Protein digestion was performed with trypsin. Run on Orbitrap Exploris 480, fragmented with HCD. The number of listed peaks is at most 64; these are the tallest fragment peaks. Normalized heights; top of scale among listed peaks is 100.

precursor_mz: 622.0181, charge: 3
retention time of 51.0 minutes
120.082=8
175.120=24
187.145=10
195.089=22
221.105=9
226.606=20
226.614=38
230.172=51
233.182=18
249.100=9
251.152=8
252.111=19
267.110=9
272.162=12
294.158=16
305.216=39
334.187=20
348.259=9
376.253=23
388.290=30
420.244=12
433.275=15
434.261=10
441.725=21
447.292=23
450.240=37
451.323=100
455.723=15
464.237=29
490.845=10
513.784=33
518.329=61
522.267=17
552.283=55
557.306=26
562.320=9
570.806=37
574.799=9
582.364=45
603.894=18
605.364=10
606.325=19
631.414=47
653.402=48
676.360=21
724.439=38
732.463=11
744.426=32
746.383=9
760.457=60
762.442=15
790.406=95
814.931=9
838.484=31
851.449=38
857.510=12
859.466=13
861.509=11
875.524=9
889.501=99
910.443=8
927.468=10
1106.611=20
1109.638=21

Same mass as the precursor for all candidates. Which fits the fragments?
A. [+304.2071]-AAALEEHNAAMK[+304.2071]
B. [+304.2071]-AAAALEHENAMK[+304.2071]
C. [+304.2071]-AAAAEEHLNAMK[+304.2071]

Option A, [+304.2071]-AAALEEHNAAMK[+304.2071]. Number of matched b and y ions: 14 for A, 7 for B and 7 for C.

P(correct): 99%
Interpreted peaks: 451.323 [y1]; 889.501 [b6]; 518.329 [b3]; 760.457 [b5]; 653.402 [y3]; 631.414 [b4]; 582.364 [y2]; 305.216 [intact tag]; 724.439 [y4]; 570.806 [b8++]; 513.784 [b7++]; 838.484 [y5]; 376.253 [b1]; 447.292 [b2]; 252.111 [internal HN]; 606.325 [b9++]; 861.509 [a6]; 732.463 [a5]; 348.259 [a1]; 267.110 [internal EH]; 249.100 [internal EH-H2O]